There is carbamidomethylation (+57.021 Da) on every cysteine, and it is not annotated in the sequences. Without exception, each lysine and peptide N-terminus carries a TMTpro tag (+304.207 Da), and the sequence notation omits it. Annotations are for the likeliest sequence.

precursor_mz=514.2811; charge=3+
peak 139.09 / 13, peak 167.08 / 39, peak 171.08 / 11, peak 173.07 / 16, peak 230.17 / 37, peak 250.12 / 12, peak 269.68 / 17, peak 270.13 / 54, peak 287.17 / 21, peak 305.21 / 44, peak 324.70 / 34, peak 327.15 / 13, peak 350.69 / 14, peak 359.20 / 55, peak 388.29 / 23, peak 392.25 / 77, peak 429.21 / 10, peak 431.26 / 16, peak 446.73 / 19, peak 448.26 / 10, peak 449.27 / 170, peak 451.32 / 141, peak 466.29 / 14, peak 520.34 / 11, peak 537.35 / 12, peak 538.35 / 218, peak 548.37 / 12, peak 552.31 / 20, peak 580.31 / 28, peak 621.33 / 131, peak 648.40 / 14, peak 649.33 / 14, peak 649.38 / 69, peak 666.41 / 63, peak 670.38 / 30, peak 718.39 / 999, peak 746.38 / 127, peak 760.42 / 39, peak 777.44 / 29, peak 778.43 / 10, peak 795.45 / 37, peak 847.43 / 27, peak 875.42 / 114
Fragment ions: y2²⁺ at 269.68, whole tag at 305.21, y1 at 451.32, y2-H2O at 520.34, y2 at 538.35, b3-H3PO4 at 648.40, y3-H2O at 649.38, a3 at 718.39, b3 at 746.38, y4-H2O at 777.44, y4-NH3 at 778.43, y4 at 795.45
Match: IT(+79.97)FQESK, probability 0.80; IT(+79.97)FEQSK, probability 0.10
Observed mass: 1539.821 Da

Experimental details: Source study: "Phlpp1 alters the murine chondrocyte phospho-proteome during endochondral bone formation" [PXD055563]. Sample species: Mus musculus. Experimental condition: material: chondrocytes; extract: phosphopeptide enriched (Fe-NTA); fraction: 04. Peptides were generated by digestion with trypsin. Instrument: Orbitrap Fusion Lumos.